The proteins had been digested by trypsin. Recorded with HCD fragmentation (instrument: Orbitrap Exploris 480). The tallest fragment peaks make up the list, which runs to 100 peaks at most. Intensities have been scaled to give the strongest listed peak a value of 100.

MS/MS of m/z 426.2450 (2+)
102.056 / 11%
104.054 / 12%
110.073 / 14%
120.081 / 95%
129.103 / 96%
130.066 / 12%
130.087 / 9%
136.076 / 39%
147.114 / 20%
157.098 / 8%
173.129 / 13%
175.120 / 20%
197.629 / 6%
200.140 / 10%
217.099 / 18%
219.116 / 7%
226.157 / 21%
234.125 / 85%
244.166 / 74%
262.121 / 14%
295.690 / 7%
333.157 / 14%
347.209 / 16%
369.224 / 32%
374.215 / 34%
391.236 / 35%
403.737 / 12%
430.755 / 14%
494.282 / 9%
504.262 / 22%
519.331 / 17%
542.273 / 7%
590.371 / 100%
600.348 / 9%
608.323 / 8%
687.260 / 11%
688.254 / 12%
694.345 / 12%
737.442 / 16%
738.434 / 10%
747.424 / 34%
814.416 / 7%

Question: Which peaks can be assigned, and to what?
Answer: {"y1": 147.11, "y2": 244.17, "y3": 391.24, "y4": 519.33, "y5": 590.37, "y5++": 295.69, "y6": 737.44, "y6++": 369.22, "b2": 262.12, "b3": 333.16, "b5": 608.32, "y1-H2O": 129.10, "y1-NH3": 130.09, "y2-H2O": 226.16, "y3-NH3": 374.22, "a2": 234.13, "internal AK": 200.14, "internal FA": 219.12, "internal FAK": 347.21, "internal FAKF": 494.28, "immonium F": 120.08}

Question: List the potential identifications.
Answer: NFAKFPK
Reliability: near certain